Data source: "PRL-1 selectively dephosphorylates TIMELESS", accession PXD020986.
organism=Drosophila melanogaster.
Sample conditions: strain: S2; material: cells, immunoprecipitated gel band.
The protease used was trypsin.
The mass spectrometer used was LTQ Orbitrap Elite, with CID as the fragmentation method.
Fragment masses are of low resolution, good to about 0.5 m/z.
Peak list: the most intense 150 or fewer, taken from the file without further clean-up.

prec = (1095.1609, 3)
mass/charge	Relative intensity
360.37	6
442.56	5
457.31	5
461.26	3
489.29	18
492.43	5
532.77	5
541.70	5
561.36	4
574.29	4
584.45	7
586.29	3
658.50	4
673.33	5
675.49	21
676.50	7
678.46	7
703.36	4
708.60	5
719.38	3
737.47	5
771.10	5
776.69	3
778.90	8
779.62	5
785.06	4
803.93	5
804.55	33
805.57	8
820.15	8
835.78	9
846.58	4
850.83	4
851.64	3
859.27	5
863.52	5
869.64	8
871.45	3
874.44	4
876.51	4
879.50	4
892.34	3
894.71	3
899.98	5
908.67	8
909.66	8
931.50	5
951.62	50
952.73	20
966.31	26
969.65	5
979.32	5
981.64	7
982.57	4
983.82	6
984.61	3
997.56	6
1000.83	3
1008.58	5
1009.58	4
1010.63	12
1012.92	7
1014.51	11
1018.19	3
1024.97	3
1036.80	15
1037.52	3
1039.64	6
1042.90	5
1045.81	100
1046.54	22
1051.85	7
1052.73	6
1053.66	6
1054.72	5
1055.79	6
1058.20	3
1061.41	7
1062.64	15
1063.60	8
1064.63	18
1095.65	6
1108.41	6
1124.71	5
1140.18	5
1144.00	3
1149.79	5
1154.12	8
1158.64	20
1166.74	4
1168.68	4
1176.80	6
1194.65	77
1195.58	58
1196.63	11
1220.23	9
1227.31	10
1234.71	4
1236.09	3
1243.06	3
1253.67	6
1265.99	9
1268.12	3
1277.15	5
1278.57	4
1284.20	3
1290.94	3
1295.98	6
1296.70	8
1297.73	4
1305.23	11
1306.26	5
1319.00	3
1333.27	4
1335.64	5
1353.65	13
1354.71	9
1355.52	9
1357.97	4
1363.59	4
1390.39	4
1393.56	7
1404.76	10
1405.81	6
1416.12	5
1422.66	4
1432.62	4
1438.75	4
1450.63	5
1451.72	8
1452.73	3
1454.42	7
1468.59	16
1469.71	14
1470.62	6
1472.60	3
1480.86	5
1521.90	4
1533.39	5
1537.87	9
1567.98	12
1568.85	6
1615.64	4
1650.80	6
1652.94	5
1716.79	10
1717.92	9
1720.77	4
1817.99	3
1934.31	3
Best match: LPDDEQFHVLPLYTM(+15.99)DGTDEFESVEGQR
ID confidence: very strong, 99%
Formula: C143H211N35O52S
Cleavages seen: 13 of 27
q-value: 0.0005
Protein: Methylcytosine dioxygenase TET (Tet, M9NEY8)
Position in protein: 1912-1939
Organism: Drosophila melanogaster
Measured neutral mass: 3282.461 Da
Order taken from the database: L1-F7, H8-L10, P11-L12, D19-E20, S23-V24, E25-R28
Assigned peaks: y4 (489.29), y6 (675.49), y6 isotope (676.50), y7 (804.55), y7 isotope (805.57), y8 (951.62), y8 isotope (952.73), b16^2 (966.31), y18^2 (1045.81), y9-H2O (1062.64), y9-H2O isotope (1063.60), b9-NH3 (1064.63), b10 (1194.65), y10 (1195.58), y10 isotope (1196.63), y21^2 (1220.23), y11 (1296.70), y11 isotope (1297.73), b22^2 (1305.23), y12-H2O (1335.64), y12 (1353.65), y12 isotope (1354.71), b12 (1404.76), b12 isotope (1405.81), y13-H2O (1450.63), y13 (1468.59), y13 isotope (1469.71), b13 (1567.98), b13 isotope (1568.85), y14 (1615.64), y15 (1716.79), y15 isotope (1717.92)